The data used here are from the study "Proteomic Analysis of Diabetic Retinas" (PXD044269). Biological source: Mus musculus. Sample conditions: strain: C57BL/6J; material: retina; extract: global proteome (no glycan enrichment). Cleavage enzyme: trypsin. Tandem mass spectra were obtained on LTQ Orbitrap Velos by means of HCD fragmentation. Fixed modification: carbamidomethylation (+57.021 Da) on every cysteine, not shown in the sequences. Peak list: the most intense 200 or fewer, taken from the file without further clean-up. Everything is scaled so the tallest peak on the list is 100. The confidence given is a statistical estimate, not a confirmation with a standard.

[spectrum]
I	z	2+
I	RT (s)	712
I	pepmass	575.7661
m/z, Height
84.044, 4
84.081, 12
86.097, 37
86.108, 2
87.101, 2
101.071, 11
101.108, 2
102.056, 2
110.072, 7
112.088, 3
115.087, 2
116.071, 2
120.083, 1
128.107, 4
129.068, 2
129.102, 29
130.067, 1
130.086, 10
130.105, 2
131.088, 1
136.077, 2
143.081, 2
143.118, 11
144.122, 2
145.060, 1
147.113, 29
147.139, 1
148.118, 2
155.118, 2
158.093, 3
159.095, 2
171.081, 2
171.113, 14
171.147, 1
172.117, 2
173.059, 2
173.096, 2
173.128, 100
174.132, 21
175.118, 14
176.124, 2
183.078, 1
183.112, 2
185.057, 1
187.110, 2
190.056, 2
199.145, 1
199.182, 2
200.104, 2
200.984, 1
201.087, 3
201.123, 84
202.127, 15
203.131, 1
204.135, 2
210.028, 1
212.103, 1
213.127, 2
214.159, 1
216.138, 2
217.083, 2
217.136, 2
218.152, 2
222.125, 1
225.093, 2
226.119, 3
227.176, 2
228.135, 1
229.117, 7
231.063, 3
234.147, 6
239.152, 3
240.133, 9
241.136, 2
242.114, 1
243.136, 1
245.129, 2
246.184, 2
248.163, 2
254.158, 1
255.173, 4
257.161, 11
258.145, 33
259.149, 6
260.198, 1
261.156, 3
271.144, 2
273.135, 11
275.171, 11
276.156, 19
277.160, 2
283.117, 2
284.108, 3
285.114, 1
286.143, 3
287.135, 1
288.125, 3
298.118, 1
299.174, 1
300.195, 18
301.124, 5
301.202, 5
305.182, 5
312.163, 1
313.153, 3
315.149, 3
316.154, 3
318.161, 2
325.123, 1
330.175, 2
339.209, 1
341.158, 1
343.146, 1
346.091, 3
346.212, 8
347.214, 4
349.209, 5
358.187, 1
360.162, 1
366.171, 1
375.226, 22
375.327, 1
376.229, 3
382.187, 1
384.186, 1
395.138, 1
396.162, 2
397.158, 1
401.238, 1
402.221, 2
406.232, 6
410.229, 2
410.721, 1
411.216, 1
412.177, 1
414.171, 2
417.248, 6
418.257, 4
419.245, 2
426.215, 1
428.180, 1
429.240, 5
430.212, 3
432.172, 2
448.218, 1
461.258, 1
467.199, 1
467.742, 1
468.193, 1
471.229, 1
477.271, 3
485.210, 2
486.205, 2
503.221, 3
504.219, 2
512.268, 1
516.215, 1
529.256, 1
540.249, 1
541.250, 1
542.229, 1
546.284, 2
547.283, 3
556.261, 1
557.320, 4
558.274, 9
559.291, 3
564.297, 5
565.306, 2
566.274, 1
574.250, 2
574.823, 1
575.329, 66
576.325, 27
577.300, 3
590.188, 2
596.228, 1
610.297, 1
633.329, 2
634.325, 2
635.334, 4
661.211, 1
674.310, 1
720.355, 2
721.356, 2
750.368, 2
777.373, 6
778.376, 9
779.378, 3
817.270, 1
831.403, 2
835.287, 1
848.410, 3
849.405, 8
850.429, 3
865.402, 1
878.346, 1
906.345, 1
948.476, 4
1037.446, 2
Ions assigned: 147.113: y1, 234.147: y2, 305.182: y3, 406.232: y4, 477.271: y5, 564.297: y6, 635.334: y7, 750.368: y8, 865.402: y9, 1037.446: y11, 171.113: b2, 286.143: b3, 129.102: y1-H2O, 130.086: y1-NH3, 216.138: y2-H2O, 546.284: y6-H2O, 547.283: y6-NH3, 143.118: a2, 258.145: a3, 346.091: int. DDD, 84.081: imm. K-NH3, 86.097: imm. L/I, 101.108: imm. K, 87.101: imm. L/I 13C, 130.105: y1-H2O 13C, 131.088: y1-NH3 13C, 144.122: a2 13C, 148.118: y1 13C, 172.117: b2 13C, 259.149: a3 13C
Best hit: LGDDDASATASK (99%)
Chemical formula: C45H75N13O22 | Theoretical neutral mass: 1149.5150 Da | Error: +2.3 ppm | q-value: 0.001 | Protein: Rhodopsin (Rho, P15409) | Neutral mass: 1149.518 Da